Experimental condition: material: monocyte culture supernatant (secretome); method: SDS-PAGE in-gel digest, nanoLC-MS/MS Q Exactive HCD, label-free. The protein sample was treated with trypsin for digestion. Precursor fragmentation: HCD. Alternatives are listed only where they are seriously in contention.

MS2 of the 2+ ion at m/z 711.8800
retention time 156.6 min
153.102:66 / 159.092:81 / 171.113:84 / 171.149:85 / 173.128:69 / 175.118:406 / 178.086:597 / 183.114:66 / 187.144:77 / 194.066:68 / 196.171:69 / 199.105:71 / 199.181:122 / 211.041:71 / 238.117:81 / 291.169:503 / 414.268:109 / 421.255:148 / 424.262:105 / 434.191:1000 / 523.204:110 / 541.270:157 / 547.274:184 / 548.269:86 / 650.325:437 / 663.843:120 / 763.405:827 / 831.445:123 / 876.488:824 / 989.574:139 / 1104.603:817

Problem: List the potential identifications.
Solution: [+42.0106]-YLDLILNDFVR
Confidence: 90%

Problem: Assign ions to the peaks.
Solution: 175.118 -> y1, 178.086 -> a1, 291.169 -> a2, 421.255 -> y3, 434.191 -> b3, 547.274 -> b4, 650.325 -> y5, 763.405 -> y6, 876.488 -> y7, 989.574 -> y8, 1104.603 -> y9

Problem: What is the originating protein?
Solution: Lysine--tRNA ligase (KARS1, Q15046), residues 231 to 241.

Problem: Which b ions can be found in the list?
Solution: b3 and b4.